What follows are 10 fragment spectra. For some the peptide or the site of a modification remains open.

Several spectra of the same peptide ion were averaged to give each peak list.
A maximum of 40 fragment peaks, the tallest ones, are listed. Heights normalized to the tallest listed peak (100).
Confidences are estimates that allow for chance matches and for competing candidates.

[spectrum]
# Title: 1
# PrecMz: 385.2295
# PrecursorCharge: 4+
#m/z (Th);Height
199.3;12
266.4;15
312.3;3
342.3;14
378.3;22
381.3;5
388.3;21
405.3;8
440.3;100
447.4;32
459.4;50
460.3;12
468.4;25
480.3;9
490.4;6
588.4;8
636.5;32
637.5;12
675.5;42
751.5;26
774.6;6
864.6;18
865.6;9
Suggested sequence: VKPVHIIDVPGHAR, very likely, 90%
Residues the ladder does not order: V1-P3, V4-I6, V9-P10, G11-R14
Fragment assignments:
y4: 440.3
y6: 636.5
y7: 751.5
y8: 864.6
y6 iso1: 637.5
y9-H2O++ or y13+++: 480.3
y8 iso1: 865.6
y11+++: 405.3

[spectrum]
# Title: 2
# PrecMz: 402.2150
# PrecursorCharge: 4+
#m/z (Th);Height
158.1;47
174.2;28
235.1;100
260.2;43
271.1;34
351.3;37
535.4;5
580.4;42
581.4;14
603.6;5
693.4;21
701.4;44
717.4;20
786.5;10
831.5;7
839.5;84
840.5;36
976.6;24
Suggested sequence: SLNAFPHAEEHLLK, toss-up, 60%
Fragment assignments:
y7: 839.5
y2: 260.2
y7 iso1: 840.5
y8: 976.6

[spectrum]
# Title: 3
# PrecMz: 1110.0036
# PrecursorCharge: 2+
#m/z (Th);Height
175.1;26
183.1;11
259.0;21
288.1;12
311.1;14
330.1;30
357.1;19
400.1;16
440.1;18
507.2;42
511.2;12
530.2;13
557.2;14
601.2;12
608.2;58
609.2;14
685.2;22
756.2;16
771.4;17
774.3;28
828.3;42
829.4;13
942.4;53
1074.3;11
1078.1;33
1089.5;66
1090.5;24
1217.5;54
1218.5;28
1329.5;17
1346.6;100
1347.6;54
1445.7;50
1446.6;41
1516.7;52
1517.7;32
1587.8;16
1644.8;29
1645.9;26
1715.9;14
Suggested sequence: SSAEEAGAAVEQFNGYTFQGR, near certain, 99%
Residues the ladder does not order: S1-E5, F18-R21
Fragment assignments:
y11: 1346.6
y9: 1089.5
y5: 608.2
y10: 1217.5
y11 iso1: 1347.6
y8: 942.4
y13: 1516.7
y12: 1445.7
y4: 507.2
y7: 828.3
y12 iso1: 1446.6
y13 iso1: 1517.7
y15: 1644.8
y10 iso1: 1218.5
b9: 774.3
y1 or b2: 175.1
y15 iso1: 1645.9
y9 iso1: 1090.5
b8-H2O: 685.2
b4-H2O: 357.1
y6: 771.4
y11-NH3: 1329.5
b9-H2O: 756.2
y14: 1587.8
b6-H2O: 557.2
y16: 1715.9
y5 iso1: 609.2
y7 iso1: 829.4

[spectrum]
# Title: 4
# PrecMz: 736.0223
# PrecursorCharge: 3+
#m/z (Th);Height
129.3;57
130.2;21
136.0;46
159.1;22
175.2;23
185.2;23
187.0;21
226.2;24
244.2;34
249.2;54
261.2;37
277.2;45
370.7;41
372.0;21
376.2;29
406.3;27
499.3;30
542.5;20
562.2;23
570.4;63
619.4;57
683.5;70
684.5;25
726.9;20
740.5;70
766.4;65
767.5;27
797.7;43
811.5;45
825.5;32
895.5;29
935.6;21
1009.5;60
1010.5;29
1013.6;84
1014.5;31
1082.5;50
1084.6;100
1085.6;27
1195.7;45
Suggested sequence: RNEVALGASDAINEFGWDNK, near certain, 99%
Residues the ladder does not order: R1-V4, S9-D10, N19-K20
Fragment assignments:
b11: 1084.6
b10: 1013.6
b6: 683.5
b7: 740.5
y6: 766.4
b5: 570.4
y8: 1009.5
y5: 619.4
b8: 811.5
b7++: 370.7
y2: 261.2
y2-NH3: 244.2
b10 iso1: 1014.5
b4: 499.3
y8 iso1: 1010.5
y3: 376.2
y7: 895.5
b11 iso1: 1085.6
b8++: 406.3
y6 iso1: 767.5
b6 iso1: 684.5
y4: 562.2
Imm-W: 159.1

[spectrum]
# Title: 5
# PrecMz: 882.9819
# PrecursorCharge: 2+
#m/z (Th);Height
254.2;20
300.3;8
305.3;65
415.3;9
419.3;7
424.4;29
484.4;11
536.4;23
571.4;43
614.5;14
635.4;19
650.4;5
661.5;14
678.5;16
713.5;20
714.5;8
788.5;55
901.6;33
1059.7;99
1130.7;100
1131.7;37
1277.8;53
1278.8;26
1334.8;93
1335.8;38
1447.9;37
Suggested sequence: VAM[Oxidation]LGFAASLLGEAITGK, very likely, 90%
Residues the ladder does not order: V1-M3, A8-S9, L11-I15, T16-K18
Fragment assignments:
y12: 1130.7
y11: 1059.7
y14: 1334.8
y3: 305.3
y8: 788.5
y13: 1277.8
y14 iso1: 1335.8
y12 iso1: 1131.7
y15: 1447.9
y9: 901.6
y13 iso1: 1278.8
b6: 635.4
a7: 678.5
b3-H2O: 300.3

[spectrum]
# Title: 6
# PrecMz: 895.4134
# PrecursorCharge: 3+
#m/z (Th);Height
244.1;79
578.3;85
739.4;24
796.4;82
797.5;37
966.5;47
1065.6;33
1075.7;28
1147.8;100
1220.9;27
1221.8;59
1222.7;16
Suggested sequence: SGVFSGSC[Carbamidomethyl]TTNLDHGVVAVGYGAEN[Deamidated]GK, very likely, 90%
Residues the ladder does not order: S1-V3, S5-G6, S7-H14, G15-V16, A18-V19, Y21-K27
Fragment assignments:
y23++: 1147.8
y8: 796.4
b3: 244.1
y13: 1221.8
y10: 966.5
y8 iso1: 797.5
y11: 1065.6
y21++: 1075.7
y24++: 1220.9
y7: 739.4
y13 iso1: 1222.7

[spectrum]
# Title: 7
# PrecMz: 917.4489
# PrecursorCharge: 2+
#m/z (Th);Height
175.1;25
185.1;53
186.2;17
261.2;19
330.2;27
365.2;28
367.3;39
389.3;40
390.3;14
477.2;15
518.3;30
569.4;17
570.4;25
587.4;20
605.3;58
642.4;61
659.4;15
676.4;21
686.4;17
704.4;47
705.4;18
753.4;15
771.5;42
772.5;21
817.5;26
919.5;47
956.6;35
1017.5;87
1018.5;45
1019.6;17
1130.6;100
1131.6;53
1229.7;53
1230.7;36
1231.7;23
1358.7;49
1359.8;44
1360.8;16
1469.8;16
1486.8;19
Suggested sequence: SPYQEVLVFESSTYGK, near certain, 99%
Residues the ladder does not order: S1-P2, V8-F9, S11-T13, Y14-K16
Fragment assignments:
y10: 1130.6
y9: 1017.5
y6: 642.4
b5: 605.3
b2: 185.1
y11: 1229.7
y10 iso1: 1131.6
y12: 1358.7
b6: 704.4
y9 iso1: 1018.5
y12 iso1: 1359.8
y7: 771.5
y3: 367.3
y11 iso1: 1230.7
b3-H2O: 330.2
b7: 817.5
y7 iso1: 772.5
a6: 676.4
b5-H2O: 587.4
y13: 1486.8
b6 iso1: 705.4
b6-H2O: 686.4
y13-NH3: 1469.8
y7-H2O: 753.4

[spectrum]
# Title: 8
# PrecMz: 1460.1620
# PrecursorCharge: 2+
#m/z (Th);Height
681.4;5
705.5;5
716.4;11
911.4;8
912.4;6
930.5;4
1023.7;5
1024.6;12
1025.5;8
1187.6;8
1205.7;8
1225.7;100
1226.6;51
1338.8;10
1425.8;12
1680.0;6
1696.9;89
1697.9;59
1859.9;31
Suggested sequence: SSYSQYGSSIYPSSSLPSYSSIDDVSR, toss-up, 60%
Fragment assignments:
y11: 1225.7
y16: 1696.9
y16 iso1: 1697.9
y11 iso1: 1226.6
y17: 1859.9
y9-NH3: 1024.6
y13: 1425.8
b6: 716.4
y12: 1338.8
y9-NH3 iso1: 1025.5
b11-H2O: 1205.7
y16-NH3: 1680.0
y9-H2O: 1023.7

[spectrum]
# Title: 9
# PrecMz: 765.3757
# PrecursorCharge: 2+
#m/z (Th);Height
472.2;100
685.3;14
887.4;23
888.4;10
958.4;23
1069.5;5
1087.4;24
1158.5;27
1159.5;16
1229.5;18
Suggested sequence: SAAAAAEASDAAAPVEK, very likely, 90%
Residues the ladder does not order: S1-A4, S9-D10, P14-K17
Fragment assignments:
y4: 472.2
y12: 1158.5
y11: 1087.4
y9: 887.4
y10: 958.4
y13: 1229.5
y12 iso1: 1159.5
y7: 685.3
y9 iso1: 888.4
y11-H2O: 1069.5

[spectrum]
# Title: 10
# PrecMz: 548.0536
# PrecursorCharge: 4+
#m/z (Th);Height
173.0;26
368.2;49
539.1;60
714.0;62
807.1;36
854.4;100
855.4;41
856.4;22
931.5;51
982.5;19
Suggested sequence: RPLPLDADDTIKPEQQKPK, toss-up, 60%
Fragment assignments:
y7: 854.4
y12++: 714.0
y7 iso1: 855.4
y14++: 807.1
y8: 982.5

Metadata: Material from Zea mays was analysed. For these spectra the fragmentation method was HCD. The fragment scans are low resolution (about ±0.5 m/z).